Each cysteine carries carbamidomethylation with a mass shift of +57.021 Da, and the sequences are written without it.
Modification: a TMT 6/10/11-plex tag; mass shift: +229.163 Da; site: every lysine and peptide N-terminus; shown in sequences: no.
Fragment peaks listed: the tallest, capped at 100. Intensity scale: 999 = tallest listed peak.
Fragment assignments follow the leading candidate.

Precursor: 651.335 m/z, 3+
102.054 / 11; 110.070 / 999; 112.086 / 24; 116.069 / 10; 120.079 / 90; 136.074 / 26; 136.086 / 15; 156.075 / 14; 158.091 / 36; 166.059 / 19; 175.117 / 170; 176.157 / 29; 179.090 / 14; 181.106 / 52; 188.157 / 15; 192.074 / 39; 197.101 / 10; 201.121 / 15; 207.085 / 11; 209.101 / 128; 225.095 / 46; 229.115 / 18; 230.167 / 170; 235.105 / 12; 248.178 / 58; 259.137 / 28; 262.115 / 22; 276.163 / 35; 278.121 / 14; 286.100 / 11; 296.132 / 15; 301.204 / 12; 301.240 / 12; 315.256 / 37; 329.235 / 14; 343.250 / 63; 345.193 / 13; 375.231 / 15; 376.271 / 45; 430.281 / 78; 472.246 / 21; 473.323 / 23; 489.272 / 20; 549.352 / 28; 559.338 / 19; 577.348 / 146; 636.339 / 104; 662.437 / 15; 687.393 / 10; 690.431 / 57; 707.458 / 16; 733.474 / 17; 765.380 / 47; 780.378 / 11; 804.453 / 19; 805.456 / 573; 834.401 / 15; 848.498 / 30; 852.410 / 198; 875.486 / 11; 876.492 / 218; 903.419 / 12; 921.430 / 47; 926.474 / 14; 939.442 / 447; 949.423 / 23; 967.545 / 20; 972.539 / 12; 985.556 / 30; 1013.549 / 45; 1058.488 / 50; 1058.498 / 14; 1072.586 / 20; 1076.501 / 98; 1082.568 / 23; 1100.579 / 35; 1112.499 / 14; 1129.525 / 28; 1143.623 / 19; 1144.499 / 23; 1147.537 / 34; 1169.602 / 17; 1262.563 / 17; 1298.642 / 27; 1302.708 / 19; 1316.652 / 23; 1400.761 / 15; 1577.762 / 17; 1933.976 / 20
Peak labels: 102.054: imm E, 110.070: imm H, 112.086: imm R-NH3, 120.079: imm F, 158.091: y1-NH3, 175.117: y1, 181.106: AH-CO internal, 197.101: HS-CO internal, 201.121: VT internal, 207.085: HS-H2O internal, 209.101: AH internal, 225.095: HS internal, 229.115: LD internal, 230.167: intact tag, 235.105: SF internal, 259.137: y2-NH3, 262.115: FN internal, 276.163: y2, 278.121: AHS-H2O internal, 296.132: AHS internal, 315.256: a1, 343.250: b1, 375.231: y3, 430.281: b2, 472.246: y4-NH3, 489.272: y4, 549.352: a3, 559.338: b3-H2O, 577.348: b3, 636.339: y5, 662.437: a4, 690.431: b4, 765.380: y6, 780.378: b12-H2O^2+, 805.456: b5, 834.401: y7-H2O, 848.498: a6, 852.410: y7, 876.492: b6, 921.430: y8-H2O, 939.442: y8, 985.556: a7, 1013.549: b7, 1058.498: y9-H2O, 1072.586: a8, 1076.501: y9, 1082.568: b8-H2O, 1100.579: b8, 1129.525: y10-H2O, 1147.537: y10, 1169.602: b9-H2O, 1262.563: y11, 1298.642: b10-H2O, 1316.652: b10, 1577.762: b12
Top candidate: LSFLDAHSSEFNVTR
Posterior probability: 0.99
Alternative assignments: none found
Elemental formula: C84[13C]4H135N22[15N]O27
Matched intensity: 87%
Backbone bonds with an ion: 14 of 14
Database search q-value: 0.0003
Neutral mass: 1950.983 Da

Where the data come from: Sample species: Nematostella vectensis. Conditions of this sample: material: decellularized mesoglea (extracellular matrix). Digestion: trypsin. The instrument in this experiment was Q Exactive.